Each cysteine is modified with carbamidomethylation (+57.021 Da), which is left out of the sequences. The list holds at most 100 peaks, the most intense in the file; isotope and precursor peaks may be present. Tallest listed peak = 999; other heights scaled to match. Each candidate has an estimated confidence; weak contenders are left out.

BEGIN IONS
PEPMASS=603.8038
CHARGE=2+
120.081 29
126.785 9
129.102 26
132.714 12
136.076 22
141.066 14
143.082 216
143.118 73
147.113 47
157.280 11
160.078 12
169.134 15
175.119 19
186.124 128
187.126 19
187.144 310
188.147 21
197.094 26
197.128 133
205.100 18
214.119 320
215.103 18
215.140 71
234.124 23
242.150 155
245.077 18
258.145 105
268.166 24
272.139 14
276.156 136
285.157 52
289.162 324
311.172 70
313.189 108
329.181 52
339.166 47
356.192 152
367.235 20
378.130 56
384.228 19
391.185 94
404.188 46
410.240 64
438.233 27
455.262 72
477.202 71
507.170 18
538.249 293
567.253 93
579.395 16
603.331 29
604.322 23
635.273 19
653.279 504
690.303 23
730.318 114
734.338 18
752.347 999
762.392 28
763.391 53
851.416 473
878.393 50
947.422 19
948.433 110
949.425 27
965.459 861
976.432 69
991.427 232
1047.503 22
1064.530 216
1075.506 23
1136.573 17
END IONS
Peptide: AAVNVVDFDEK (prob. 0.99)
Elemental formula: C53H83N13O19 | Calculated monoisotopic mass: 1205.5928 Da | Bonds covered: 9 of 10 | Stretches of unproven order: none
Ions assigned:
* 147.113 = y1
* 276.156 = y2
* 391.185 = y3
* 538.249 = y4
* 653.279 = y5
* 752.347 = y6
* 851.416 = y7
* 965.459 = y8
* 1064.530 = y9
* 143.082 = b2
* 242.150 = b3
* 356.192 = b4
* 455.262 = b5
* 129.102 = y1-H2O
* 258.145 = y2-H2O
* 635.273 = y5-H2O
* 734.338 = y6-H2O
* 948.433 = y8-NH3
* 1047.503 = y9-NH3
* 339.166 = b4-NH3
* 438.233 = b5-NH3
* 186.124 = VN-CO internal
* 214.119 = VN internal
* 215.103 = VD internal
* 245.077 = DE internal
* 285.157 = AVN internal
* 313.189 = VNV internal
* 378.130 = DFD internal
* 384.228 = AVNV internal
* 477.202 = VDFD internal
* 507.170 = DFDE internal
* 120.081 = imm(F)
* 187.126 = VN-CO internal M+1

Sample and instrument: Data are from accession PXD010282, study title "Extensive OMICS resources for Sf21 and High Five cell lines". Species listed for the study: Spodoptera frugiperda and Trichoplusia ni. Conditions of this sample: strain: High Five; material: cells; extract: tryptic peptides, high pH reversed-phase prefractionated; method: MaxQuant Andromeda peak list, HCD FTMS. The enzyme used for digestion was trypsin. Multiply charged fragments may be listed at their singly charged m/z, since the data were charge-deconvoluted.